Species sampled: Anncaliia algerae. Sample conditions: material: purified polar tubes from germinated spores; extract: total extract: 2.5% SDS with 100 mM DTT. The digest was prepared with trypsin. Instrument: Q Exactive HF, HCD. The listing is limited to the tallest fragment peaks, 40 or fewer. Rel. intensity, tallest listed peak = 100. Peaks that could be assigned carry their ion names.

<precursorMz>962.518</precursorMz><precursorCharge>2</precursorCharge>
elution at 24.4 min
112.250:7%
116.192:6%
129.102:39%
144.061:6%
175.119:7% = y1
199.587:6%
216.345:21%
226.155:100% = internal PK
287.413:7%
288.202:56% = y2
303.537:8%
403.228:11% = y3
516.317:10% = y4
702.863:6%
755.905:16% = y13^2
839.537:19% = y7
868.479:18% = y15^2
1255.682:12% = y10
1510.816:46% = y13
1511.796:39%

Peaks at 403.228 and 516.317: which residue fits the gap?
The distance between the peaks is 113.089, which fits the residue mass of leucine or isoleucine (L/I), 113.084.

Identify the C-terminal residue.
The residue is arginine (R).

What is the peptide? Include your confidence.
STPKPSAC[Carbamidomethyl]QQPLLIDLR [0.99]